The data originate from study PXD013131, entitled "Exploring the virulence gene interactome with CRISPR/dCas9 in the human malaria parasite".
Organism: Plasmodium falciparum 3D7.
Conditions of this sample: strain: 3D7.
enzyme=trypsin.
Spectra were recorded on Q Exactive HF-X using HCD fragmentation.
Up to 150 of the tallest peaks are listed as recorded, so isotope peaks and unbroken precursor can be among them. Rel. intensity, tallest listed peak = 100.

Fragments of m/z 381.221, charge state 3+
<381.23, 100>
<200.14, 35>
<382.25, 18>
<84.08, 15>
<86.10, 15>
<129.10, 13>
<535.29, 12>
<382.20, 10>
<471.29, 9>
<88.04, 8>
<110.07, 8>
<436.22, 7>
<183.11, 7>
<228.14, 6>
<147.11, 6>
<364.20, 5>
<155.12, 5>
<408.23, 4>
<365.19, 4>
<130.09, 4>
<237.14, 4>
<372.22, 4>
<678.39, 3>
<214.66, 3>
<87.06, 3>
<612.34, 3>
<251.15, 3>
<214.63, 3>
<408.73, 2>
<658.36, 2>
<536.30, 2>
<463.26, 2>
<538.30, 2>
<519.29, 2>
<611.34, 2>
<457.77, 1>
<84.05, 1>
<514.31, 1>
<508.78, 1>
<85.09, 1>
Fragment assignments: 147.11 [y1 +K] | 678.39 [y5] | 408.23 [y6++ +H] | 457.77 [y7++ +V] | 514.31 [y8++ +L] | 228.14 [b2 +NL] | 611.34 [b5 +VHF] | 129.10 [y1-H2O] | 130.09 [y1-NH3] | 87.06 [a1] | 200.14 [a2] | 237.14 [internal VH] | 84.05 [immonium Q-NH3] | 84.08 [immonium K-NH3] | 86.10 [immonium L/I] | 110.07 [immonium H] | 85.09 [immonium K-NH3 isotope] | 408.73 [y6++ isotope]
Candidate sequences: {"NLVHFQQKK": 0.99}
Monoisotopic mass: 1140.6404 Da
Backbone bonds with an ion: 6 of 8
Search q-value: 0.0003
Organism: Plasmodium falciparum
Residues whose order the peaks leave open: Q6-K8